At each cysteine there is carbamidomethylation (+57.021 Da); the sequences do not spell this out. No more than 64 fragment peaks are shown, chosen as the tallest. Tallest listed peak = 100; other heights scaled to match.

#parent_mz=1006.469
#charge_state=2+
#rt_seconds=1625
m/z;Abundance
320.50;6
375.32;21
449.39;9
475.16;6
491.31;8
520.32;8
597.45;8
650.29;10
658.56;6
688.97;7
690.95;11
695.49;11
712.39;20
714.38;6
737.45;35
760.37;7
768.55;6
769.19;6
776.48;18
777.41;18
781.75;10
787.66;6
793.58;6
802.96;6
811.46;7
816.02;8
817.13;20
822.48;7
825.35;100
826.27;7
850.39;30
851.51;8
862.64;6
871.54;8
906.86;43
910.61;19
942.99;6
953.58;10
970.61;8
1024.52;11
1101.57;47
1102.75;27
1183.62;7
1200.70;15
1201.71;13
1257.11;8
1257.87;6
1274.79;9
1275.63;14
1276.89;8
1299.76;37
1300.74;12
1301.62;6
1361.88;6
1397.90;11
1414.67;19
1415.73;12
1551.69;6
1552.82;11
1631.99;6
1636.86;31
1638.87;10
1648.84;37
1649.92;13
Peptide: AKYPHDVVNHLSCDEAR at M+1 (strong, 85%) / another sequence or form (very weak, 15%)
Modified residues: only the fixed ones
Chemical formula: C85H131N27O28S
Calculated monoisotopic mass: 2009.9378 Da
Matched intensity: 71%
Bond coverage: 12 of 16
Observed mass: 2010.923 Da (M+1 peak)
Ion assignments:
y3: 375.32
b5: 597.45
y5: 650.29
b6-NH3: 695.49
b6: 712.39
y6: 737.45
y13^2+: 776.48
b7-H2O: 793.58
b7: 811.46
y14-H2O^2+: 816.02
y14^2+: 825.35
y7: 850.39
y7 M+1: 851.51
y15^2+: 906.86
b8: 910.61
b9: 1024.52
y9: 1101.57
y9 M+1: 1102.75
y10-NH3: 1183.62
y10: 1200.70
y10 M+1: 1201.71
b11: 1274.79
y11: 1299.76
y11 M+1: 1300.74
b12: 1361.88
y12: 1414.67
y12 M+1: 1415.73
y13: 1551.69
y14-NH3: 1631.99
b14: 1636.86
y14: 1648.84
y14 M+1: 1649.92

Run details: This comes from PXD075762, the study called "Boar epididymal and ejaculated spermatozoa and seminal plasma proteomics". The sample is from Sus scrofa domesticus. Sample details: strain: Pietrain; material: epididymal spermatozoa; health: mature fertile; fraction: gel band 18; extract: SDS extraction, SDS-PAGE in-gel tryptic digest. Enzyme: trypsin. Mass spectrometer: LTQ Orbitrap Velos. Fragmentation method: CID. Expect fragment mass errors of up to 0.5 m/z.